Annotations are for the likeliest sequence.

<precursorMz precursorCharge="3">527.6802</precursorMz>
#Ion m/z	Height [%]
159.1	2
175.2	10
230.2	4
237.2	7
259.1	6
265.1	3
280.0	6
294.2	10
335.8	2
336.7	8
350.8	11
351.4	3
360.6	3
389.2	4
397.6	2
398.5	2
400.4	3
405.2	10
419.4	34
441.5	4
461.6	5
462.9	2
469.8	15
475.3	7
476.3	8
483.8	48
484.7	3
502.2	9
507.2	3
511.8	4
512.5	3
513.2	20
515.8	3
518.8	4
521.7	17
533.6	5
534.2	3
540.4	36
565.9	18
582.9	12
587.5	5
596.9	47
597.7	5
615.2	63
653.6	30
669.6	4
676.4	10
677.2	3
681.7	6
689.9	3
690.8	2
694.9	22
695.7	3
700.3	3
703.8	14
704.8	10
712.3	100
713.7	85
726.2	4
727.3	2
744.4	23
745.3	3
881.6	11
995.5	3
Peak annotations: y1 +R (175.2), y3 +IT (389.2), y4 +I (502.2), y5 +L (615.2), y6 +E (744.4), y7 +H (881.6), y7^2 (441.5), b1 +[TMT6plex]-K[TMT6plex] (587.5), b1^2 (294.2), b2^2 +L (350.8), b3^2 +H (419.4), b4^2 +E (483.8), b5^2 +L (540.4), b6^2 +I (596.9), b7^2 +I (653.6), b8^2 +T (703.8), b8^3 (469.8), y2-17 (259.1), b8-18^2 (694.9), prec-18^3 (521.7), y6 iso1 (745.3)
Match: [TMT6plex]-K[TMT6plex]LHELIITR
How sure: 99%
Modifications: a TMT 6/10/11-plex tag on the N-terminus and a TMT 6/10/11-plex tag on K1 | Theoretical neutral mass: 1580.0179 Da | Error: +0.5 ppm | Backbone bonds with an ion: 8 of 8 | Protein match: Calpain-1 catalytic subunit (Capn1, O35350) | Residues: 653-661 | Residues whose order the peaks leave open: none

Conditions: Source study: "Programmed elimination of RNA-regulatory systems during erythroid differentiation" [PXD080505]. Organisms in this study: Homo sapiens and Mus musculus. For digestion, trypsin was used. The peptide ions were fragmented by CID. Fragment tolerance: 0.5 m/z.